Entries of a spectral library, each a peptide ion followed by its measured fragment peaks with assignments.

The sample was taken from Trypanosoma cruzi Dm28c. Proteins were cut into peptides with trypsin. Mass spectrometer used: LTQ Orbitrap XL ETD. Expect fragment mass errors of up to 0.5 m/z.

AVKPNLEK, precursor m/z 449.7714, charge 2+
770.50[2]; 753.35[3] <b7 M+1>; 752.43[7] <b7>; 734.60[2]; 729.42[12] <y6 M+1>;
728.41[36] <y6>; 711.48[2]; 710.48[3] <y6-H2O>; 624.40[2] <b6 M+1>; 623.45[4] <b6>;
601.35[30] <y5 M+1>; 600.35[100] <y5>; 583.44[5]; 582.35[8] <y5-H2O>; 580.20[2];
565.46[2]; 454.31[3]; 423.31[4]; 422.35[6]; 421.18[6];
420.03[4]; 419.25[4]; 418.35[4]; 417.53[2]; 415.15[7];
414.12[9] <y7^2>; 412.98[6]; 411.97[4]; 409.51[2]; 408.56[3];
407.36[2]; 406.46[3]; 405.31[7]; 404.25[7]; 403.28[5];
402.33[2]; 396.35[4] <b4>; 392.40[2]; 391.29[3]; 390.29[3];
389.38[3] <y3>; 387.25[3]; 386.38[2]; 377.40[2]; 374.24[2];
373.35[2]; 365.89[3]; 364.82[46] <y6^2>; 362.33[2]; 361.31[2];
360.22[2]; 356.33[16]; 355.48[4]; 347.32[3]; 346.14[2];
344.30[2]; 325.06[2]; 276.23[2] <y2>; 258.19[2] <y2-H2O>; 228.21[3];
171.16[3] <b2>; 147.02[2]; 143.13[5] <a2>; 129.09[4] <y1-H2O>
ID confidence: 0.99

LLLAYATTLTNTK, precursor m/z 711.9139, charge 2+
1196.61[28] <y11>; 1084.52[13] <y10 M+1>; 1083.55[26] <y10>; 1061.56[12] <b10>; 1013.52[20] <y9 M+1>;
1012.51[54] <y9>; 994.65[11]; 973.70[11]; 960.61[11] <b9>; 959.67[9];
943.75[10]; 942.58[13] <b9-H2O>; 893.58[28]; 866.60[12]; 858.59[20];
857.68[39]; 850.59[23] <y8 M+1>; 849.50[74] <y8>; 847.65[12] <b8>; 833.96[10];
831.56[15]; 829.38[14]; 812.50[9]; 811.56[9]; 779.46[16] <y7 M+1>;
778.46[68] <y7>; 777.08[12]; 776.21[25]; 760.23[9]; 743.19[17];
741.01[12]; 740.07[11]; 728.51[9] <b7-H2O>; 684.52[30]; 683.69[14];
681.46[10]; 680.58[10]; 679.56[16]; 677.43[33] <y6>; 676.52[14];
650.25[10]; 649.45[24]; 648.41[100]; 645.45[30] <b6>; 640.51[10];
621.50[11]; 612.76[13]; 602.59[9]; 600.32[9]; 590.40[11];
581.14[12]; 577.43[11] <y5 M+1>; 576.41[24] <y5>; 575.67[11]; 574.34[18] <b5>;
546.50[9]; 532.35[11]; 529.42[9]; 463.27[38] <y4>; 461.25[15];
411.35[12] <b4>; 362.21[16] <y3>; 348.24[10]; 340.32[17] <b3>
ID confidence: 0.99